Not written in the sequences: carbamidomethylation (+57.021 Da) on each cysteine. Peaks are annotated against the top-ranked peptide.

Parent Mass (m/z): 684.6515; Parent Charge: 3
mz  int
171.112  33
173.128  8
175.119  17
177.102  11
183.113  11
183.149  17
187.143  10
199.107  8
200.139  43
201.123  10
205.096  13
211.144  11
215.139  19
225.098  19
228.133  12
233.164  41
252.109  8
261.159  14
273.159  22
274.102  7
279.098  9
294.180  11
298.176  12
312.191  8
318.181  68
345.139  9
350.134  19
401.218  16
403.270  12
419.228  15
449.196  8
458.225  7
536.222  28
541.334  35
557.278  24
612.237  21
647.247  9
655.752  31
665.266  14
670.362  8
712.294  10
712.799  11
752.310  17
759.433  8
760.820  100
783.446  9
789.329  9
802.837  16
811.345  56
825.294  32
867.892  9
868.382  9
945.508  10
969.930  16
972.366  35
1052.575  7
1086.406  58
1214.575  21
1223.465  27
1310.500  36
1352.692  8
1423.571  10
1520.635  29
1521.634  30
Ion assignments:
175.119 → y1 +R
449.196 → y3 +CN
225.098 → y3^2+
536.222 → y4 +S
665.266 → y5 +E
825.294 → y6 +C
972.366 → y7 +F
1086.406 → y8 +N
1223.465 → y9 +H
612.237 → y9^2+
1310.500 → y10 +S
655.752 → y10^2+
1423.571 → y11 +L
712.294 → y11^2+
1520.635 → y12 +P
760.820 → y12^2+
811.345 → y13^2+ +T
867.892 → y14^2+ +I
969.930 → y16^2+ +GF
171.112 → b2 +IG
318.181 → b3 +F
752.310 → y12-NH3^2+
802.837 → y13-NH3^2+
173.128 → internal-LS-CO
177.102 → internal-GF-CO
183.113 → internal-LS-H2O
183.149 → internal-PL-CO
187.143 → internal-IT-CO
199.107 → internal-TP
201.123 → internal-LS
205.096 → internal-GF
211.144 → internal-PL
215.139 → internal-IT
233.164 → internal-FI-CO
252.109 → internal-HN
261.159 → internal-FI
294.180 → internal-ITP-H2O
298.176 → internal-PLS
312.191 → internal-ITP
419.228 → internal-GFIT
712.799 → y11^2+ isotope
1521.634 → y12 isotope
Top hit: IGFITPLSHNFCESCNR
Confidence: 0.99
Precursor error: -1.3 ppm
Explained intensity: 75%
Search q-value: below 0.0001
Organism: Ruegeria pomeroyi
Neutral mass: 2050.933 Da
Residues the ladder does not order: C15-N16
Another precursor seems to contribute: NLYDAYVNDSDLIGTHSR (3+), giving b2 228.133, y5 557.278, y6 670.362, y7 783.446, y11 1214.575

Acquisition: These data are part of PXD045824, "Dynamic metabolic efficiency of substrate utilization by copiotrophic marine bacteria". The study's record names Alteromonas macleodii and Ruegeria pomeroyi DSS-3. The sample: strain: DSS-3; material: cells; medium: acetate. The proteins were cleaved with trypsin. Tandem mass spectra were obtained on Orbitrap Fusion.